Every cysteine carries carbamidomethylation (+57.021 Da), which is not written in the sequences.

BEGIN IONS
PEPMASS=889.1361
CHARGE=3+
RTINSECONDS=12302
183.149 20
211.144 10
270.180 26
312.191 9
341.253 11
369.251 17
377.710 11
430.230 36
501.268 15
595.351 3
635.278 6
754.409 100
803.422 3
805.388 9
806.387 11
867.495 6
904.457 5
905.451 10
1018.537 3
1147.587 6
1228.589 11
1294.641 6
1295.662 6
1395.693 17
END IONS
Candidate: LGVVPEPVYGTQLQDMAIPGVAPEGK
Certainty: favoured, 80%
Alternatives: IGVVPEPVYGTQLQDMAIPGVAPEGK [outside chance, 10%]
Neutral mass: 2664.386 Da
Ions assigned (top candidate):
183.149: int(IP-28)
211.144: int(IP)
270.180: b3
341.253: a4
369.251: b4
377.710: y8^2+
430.230: y4
501.268: y5
595.351: b6
754.409: y8
867.495: y9
1294.641: y13-18

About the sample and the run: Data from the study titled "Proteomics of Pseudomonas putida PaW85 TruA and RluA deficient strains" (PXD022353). Sample: Pseudomonas putida KT2440. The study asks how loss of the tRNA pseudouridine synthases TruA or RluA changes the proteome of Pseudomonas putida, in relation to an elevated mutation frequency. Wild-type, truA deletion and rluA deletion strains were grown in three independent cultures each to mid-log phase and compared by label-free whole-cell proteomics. Sample details: strain: PaW85 (KT2440 isogenic); material: whole cells; genotype: wild type; medium: M9 glucose + casamino acids; time: mid-log phase. Digestion of the proteins employed trypsin. Acquisition instrument: LTQ Orbitrap XL.